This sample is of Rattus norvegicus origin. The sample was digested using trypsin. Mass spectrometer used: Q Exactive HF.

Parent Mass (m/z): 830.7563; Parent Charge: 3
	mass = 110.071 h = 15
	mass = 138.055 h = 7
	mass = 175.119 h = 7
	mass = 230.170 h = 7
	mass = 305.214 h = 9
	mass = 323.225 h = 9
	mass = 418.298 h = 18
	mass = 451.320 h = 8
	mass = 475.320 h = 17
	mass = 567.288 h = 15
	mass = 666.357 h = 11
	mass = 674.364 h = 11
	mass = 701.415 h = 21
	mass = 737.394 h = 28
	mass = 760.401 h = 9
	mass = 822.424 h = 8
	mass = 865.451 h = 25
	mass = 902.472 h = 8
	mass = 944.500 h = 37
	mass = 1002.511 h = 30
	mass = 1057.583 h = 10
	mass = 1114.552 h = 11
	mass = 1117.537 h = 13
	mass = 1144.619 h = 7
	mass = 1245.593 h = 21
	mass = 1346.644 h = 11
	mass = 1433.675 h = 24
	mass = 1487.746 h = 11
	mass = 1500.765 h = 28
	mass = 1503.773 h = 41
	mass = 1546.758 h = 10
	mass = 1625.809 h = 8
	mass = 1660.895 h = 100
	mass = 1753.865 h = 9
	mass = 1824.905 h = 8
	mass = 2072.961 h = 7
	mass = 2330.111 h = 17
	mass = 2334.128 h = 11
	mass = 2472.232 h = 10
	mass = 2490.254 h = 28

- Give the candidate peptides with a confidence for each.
  [+304.2071]-LGPEQDLSTGADHQAVTFSGR
ID confidence: 99%

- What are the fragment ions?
  110.071: immonium H; 175.119: y1; 305.214: cleaved tag; 418.298: b1; 475.320: b2; 567.288: y5; 666.357: y6; 701.415: b4; 737.394: y7; 865.451: y8; 944.500: b6; 1002.511: y9; 1057.583: b7; 1117.537: y10; 1144.619: b8; 1245.593: y12; 1346.644: y13; 1433.675: y14; 1546.758: y15; 1625.809: b13; 1753.865: b14; 1824.905: b15; 2072.961: y20; 2490.254: precursor